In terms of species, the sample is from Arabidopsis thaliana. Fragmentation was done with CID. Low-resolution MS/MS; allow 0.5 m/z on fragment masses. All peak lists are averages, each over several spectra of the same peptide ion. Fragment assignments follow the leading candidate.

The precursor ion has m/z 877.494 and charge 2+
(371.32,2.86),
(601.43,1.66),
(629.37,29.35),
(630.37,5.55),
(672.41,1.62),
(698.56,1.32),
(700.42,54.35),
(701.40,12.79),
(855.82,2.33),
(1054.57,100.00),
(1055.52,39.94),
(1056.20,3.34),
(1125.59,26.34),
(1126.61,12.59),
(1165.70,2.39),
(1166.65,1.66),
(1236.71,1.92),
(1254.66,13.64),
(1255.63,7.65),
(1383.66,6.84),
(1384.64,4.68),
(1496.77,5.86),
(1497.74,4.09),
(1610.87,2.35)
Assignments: [(371.32, "b2"), (601.43, "a4"), (629.37, "b4"), (630.37, "b4 13C"), (672.41, "a5"), (700.42, "b5"), (701.40, "b5 13C"), (1054.57, "y10"), (1055.52, "y10 13C"), (1125.59, "y11"), (1126.61, "y11 13C"), (1165.70, "b10"), (1166.65, "b10 13C"), (1236.71, "y12-H2O"), (1254.66, "y12"), (1255.63, "y12 13C"), (1383.66, "y13"), (1384.64, "y13 13C"), (1496.77, "y14"), (1497.74, "y14 13C")]
Best match: (itraq4)-LLEEAPSPALTAELR
Estimated confidence: 0.90
Formula: C75[13C]3H132N19[15N]O25 | Monoisotopic mass: 1752.9743 Da | Explained intensity: 97% | Bond coverage: 6 of 14 | From protein: Biotin carboxylase, chloroplastic (CAC2, O04983)